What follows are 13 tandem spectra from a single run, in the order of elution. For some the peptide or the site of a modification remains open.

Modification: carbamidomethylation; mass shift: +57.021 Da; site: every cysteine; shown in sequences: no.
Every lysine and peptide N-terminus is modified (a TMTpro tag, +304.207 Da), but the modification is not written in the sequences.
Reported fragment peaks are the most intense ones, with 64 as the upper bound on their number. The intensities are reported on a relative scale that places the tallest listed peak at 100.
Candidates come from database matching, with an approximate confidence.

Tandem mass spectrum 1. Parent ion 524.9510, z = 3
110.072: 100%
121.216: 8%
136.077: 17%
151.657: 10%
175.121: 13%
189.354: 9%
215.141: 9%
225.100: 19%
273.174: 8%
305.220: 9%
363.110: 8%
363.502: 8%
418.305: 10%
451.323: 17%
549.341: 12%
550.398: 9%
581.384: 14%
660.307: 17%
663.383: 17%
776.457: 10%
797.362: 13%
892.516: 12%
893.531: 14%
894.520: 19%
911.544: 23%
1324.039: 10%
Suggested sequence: LMNLHNNEAGR
Confidence in the match: 75%
Alternative assignments: another sequence or form (prob. 25%)
Peak annotations:
mz,ion
110.07,imm H
175.12,y1
418.31,b1
549.34,b2
660.31,y6
663.38,b3
776.46,b4
797.36,y7

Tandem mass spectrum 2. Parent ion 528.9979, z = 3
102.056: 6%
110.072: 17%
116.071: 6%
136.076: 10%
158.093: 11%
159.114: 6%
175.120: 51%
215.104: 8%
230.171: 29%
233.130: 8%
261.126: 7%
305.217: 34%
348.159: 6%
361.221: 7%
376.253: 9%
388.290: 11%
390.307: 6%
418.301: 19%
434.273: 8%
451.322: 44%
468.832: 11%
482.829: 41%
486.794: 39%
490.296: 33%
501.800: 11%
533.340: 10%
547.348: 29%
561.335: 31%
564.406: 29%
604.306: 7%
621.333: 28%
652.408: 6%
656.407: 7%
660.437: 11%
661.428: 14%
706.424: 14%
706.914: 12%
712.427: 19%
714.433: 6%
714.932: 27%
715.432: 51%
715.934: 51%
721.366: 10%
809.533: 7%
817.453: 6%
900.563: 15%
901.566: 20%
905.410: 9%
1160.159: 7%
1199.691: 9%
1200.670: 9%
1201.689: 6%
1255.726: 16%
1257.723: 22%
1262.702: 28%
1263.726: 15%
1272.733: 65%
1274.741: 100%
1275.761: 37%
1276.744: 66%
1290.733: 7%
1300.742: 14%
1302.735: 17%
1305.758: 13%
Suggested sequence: LNKPYSVR
Confidence in the match: 65%
Alternative assignments: another sequence or form (prob. 35%)
Peak annotations:
mz,ion
136.08,imm Y
158.09,y1-NH3
175.12,y1
305.22,cleaved tag
361.22,y3
390.31,a1
418.30,b1
482.83,b3^2
604.31,y5-NH3
621.33,y5
656.41,b6^2

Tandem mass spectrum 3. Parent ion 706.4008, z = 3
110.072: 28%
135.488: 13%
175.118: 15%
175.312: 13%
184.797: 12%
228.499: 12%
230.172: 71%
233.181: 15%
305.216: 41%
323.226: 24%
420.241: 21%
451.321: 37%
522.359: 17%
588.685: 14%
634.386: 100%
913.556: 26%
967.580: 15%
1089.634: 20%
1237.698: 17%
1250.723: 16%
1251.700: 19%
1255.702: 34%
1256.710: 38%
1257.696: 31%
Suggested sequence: unassigned

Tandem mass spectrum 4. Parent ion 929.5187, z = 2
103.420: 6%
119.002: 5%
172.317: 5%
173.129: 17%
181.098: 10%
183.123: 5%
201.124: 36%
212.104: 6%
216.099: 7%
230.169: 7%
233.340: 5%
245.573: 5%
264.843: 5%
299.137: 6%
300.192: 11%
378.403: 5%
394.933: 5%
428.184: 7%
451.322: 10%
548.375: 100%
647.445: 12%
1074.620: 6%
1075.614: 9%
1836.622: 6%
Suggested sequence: unidentified

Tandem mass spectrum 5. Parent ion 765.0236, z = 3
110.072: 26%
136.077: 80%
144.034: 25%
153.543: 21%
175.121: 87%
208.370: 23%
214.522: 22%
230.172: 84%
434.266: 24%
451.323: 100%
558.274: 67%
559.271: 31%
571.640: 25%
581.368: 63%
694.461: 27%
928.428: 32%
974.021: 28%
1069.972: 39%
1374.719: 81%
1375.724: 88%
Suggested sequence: unassigned

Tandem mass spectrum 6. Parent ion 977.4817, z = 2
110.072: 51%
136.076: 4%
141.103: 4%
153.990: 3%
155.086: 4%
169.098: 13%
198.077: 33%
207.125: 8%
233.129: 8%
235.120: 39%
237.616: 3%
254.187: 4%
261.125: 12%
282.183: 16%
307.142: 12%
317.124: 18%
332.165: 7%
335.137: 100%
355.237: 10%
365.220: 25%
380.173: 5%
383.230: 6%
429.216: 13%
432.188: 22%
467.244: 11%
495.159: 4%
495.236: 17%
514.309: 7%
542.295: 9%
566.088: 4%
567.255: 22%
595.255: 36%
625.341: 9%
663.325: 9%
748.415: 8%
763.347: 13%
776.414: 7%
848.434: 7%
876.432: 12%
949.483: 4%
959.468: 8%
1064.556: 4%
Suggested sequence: EEERM[Oxidation]VPMRDGER
Confidence in the match: 40%
Alternative assignments: EEERMVPM[Oxidation]RDGER (prob. 5%); another sequence or form (prob. 55%)
These differ only in where the modification sits.
Peak annotations (first sequence):
mz,ion
763.35,y6
848.43,b4
959.47,y8

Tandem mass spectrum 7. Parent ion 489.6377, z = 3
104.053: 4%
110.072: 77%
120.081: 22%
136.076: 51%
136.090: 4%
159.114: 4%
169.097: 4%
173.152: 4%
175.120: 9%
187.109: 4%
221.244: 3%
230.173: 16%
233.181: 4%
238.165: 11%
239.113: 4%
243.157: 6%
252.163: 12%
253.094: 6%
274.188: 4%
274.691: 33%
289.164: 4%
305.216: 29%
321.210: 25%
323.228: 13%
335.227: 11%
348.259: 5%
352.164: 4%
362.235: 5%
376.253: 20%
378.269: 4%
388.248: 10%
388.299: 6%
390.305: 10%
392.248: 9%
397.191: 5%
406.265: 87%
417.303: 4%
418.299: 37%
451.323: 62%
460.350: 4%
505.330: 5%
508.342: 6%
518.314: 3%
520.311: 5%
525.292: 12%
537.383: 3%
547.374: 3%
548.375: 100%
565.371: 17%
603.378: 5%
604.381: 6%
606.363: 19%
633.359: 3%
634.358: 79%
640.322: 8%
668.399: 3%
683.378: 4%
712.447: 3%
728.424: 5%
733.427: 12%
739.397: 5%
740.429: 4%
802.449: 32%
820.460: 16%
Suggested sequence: TPMVSVPK
Confidence in the match: 85%
Alternative assignments: another sequence or form (prob. 15%)
Elemental formula: C54[13C]14H117N11[15N]4O17S | Precursor mass error: +6.1 ppm | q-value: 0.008 | Organism: Mus musculus
Peak annotations:
mz,ion
104.05,imm M
159.11,internal-VS-CO
169.10,internal-VS-H2O
187.11,internal-VS
274.69,y2^2
305.22,cleaved tag
378.27,a1
406.27,b1
451.32,y1
548.38,y2
606.36,a3
634.36,b3
733.43,b4
802.45,b5-H2O
820.46,b5

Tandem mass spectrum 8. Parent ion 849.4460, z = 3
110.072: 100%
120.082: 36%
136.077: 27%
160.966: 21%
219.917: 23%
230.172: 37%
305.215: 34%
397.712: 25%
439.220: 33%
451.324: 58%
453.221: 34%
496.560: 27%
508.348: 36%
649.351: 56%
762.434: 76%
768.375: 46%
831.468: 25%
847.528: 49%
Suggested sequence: MMNSHFLDGNFTPLEGK
Confidence in the match: 90%
Elemental formula: C101[13C]14H178N24[15N]4O32S2 | Precursor mass error: +8.1 ppm | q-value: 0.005 | Organism: Mus musculus
Peak annotations:
mz,ion
110.07,imm H
120.08,imm F
305.22,cleaved tag
451.32,y1
453.22,b5^2
508.35,y2
768.38,b4
847.53,y5

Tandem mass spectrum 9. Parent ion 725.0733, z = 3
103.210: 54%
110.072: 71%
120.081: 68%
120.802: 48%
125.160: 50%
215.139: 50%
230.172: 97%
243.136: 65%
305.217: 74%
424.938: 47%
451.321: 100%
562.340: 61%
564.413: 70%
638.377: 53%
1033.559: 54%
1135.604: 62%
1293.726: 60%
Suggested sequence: unassigned

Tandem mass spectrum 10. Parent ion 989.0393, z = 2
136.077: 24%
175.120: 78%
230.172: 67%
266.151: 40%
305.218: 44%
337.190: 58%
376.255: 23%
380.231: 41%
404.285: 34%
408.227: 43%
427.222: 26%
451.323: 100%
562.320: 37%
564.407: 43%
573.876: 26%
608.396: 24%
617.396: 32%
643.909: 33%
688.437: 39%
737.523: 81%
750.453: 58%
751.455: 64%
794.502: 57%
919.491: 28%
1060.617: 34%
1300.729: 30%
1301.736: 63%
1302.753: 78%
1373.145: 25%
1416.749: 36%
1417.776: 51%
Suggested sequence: no reliable match

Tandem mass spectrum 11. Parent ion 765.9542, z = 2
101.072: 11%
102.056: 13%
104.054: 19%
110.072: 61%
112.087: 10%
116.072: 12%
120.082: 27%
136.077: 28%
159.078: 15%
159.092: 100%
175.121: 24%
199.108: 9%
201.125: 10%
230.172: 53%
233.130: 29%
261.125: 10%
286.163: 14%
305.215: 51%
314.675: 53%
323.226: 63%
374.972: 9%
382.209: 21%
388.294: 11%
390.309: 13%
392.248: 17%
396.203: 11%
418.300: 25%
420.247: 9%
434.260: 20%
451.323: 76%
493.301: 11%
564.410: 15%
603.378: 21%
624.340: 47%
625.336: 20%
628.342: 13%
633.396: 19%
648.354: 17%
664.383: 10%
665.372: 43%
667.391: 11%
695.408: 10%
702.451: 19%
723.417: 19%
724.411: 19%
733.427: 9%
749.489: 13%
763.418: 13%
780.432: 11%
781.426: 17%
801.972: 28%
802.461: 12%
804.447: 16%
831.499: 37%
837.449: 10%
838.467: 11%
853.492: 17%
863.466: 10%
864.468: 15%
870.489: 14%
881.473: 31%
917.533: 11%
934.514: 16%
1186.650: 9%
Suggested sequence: no peptide assigned

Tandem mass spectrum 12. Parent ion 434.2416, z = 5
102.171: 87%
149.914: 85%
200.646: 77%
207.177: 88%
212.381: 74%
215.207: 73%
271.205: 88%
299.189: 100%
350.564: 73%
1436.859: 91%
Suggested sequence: unidentified

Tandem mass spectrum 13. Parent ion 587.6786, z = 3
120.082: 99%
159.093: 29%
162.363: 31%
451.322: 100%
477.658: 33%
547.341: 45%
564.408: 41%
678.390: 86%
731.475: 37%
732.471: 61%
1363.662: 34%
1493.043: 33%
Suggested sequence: unassigned

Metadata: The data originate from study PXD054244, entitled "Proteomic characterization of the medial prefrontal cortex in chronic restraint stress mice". The sample under study is from Mus musculus. Recorded for this sample: material: medial prefrontal cortex. The proteins underwent trypsin digestion. Instrument used: Orbitrap Fusion Lumos.